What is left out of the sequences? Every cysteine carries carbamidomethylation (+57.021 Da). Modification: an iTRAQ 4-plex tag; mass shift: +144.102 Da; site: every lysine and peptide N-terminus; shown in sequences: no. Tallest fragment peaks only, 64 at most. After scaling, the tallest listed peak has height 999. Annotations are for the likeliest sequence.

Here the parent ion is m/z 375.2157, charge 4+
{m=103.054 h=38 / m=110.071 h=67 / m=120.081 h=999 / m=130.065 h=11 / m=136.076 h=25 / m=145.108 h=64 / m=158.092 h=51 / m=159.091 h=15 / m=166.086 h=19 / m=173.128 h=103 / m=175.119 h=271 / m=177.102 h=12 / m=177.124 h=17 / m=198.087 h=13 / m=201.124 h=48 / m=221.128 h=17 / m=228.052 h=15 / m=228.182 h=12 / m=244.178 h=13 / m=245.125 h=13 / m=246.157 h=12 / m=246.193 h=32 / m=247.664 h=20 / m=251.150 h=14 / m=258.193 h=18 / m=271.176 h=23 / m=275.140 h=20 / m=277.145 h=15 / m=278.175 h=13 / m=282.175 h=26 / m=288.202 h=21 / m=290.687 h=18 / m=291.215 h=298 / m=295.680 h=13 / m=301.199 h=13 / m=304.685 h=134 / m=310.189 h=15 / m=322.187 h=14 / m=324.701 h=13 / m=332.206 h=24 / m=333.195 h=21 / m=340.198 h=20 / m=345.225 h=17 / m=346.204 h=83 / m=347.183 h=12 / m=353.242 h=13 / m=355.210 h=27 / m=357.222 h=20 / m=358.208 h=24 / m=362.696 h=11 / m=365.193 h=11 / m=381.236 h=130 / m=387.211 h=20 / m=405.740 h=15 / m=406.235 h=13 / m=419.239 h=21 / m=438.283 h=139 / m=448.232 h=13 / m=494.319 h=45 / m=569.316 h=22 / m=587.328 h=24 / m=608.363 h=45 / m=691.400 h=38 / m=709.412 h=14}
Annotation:
291.215 → y_1
438.283 → y_2
244.178 → b_1
381.236 → b_2
494.319 → b_3
247.664 → b_3(2+)
608.363 → b_4
304.685 → b_4(2+)
709.412 → b_5
355.210 → b_5(2+)
295.680 → b_4-18(2+)
691.400 → b_5-18
346.204 → b_5-18(2+)
353.242 → a_2
251.150 → HL internal
365.193 → HLN internal
110.071 → imm H
120.081 → imm F
145.108 → tag ion
Plausible peptides:
1. VHLNTFGFFK (0.99)
PTMs: only the fixed ones; Calculated mass: 1496.8384 Da; Error: -3.1 ppm; Explained intensity: 64%; Backbone bonds with an ion: 7 of 9; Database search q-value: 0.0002; From protein: Protein GPR107 (Gpr107, Q8BUV8); Organism: Mus musculus

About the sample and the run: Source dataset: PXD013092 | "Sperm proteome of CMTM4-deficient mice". Species of origin: Mus musculus. Digestion protease: trypsin. Acquisition was done on Q Exactive.